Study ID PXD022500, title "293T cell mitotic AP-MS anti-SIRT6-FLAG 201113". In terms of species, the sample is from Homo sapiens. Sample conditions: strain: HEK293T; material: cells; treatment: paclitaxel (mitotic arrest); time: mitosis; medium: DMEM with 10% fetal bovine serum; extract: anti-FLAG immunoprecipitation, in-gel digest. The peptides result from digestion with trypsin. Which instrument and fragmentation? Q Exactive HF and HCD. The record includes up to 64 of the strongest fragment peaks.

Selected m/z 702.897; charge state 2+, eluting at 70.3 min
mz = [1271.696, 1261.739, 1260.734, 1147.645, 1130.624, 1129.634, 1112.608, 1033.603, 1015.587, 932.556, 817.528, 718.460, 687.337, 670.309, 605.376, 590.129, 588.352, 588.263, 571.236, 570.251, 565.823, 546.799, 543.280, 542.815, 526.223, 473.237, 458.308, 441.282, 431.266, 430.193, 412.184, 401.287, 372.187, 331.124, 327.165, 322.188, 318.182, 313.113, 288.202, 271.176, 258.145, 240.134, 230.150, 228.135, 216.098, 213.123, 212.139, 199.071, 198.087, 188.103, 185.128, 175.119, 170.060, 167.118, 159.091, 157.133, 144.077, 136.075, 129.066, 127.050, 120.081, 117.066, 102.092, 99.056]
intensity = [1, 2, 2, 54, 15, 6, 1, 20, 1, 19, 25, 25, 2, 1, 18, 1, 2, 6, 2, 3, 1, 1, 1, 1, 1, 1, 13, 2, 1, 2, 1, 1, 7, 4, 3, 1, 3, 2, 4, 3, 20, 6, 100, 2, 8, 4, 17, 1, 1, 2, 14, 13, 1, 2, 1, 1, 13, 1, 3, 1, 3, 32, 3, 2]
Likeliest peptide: [Carbamidomethyl]-SLNTDVLFGLLR
Estimated probability: 0.75
Close rivals: other (0.25)
Identified fragments: a1 = 117.066; imm(F) = 120.081; y1 = 175.119; internal-NT-CO = 188.103; internal-NT-H2O = 198.087; internal-NT = 216.098; internal-LN = 228.135; a2 = 230.150; b2-H2O = 240.134; b2 = 258.145; y2-NH3 = 271.176; y2 = 288.202; internal-NTD-H2O = 313.113; internal-LFG = 318.182; internal-NTD = 331.124; b3 = 372.187; y3 = 401.287; internal-NTDV = 430.193; internal-LFGL = 431.266; y4-NH3 = 441.282; y4 = 458.308; b4 = 473.237; b5-H2O = 570.251; b5-NH3 = 571.236; b5 = 588.263; y5-NH3 = 588.352; y5 = 605.376; b6-NH3 = 670.309; b6 = 687.337; y6 = 718.460; y7 = 817.528; y8 = 932.556; y9-H2O = 1015.587; y9 = 1033.603; y10-H2O = 1129.634; y10-NH3 = 1130.624; y10 = 1147.645; y11 = 1260.734; y11 isotope = 1261.739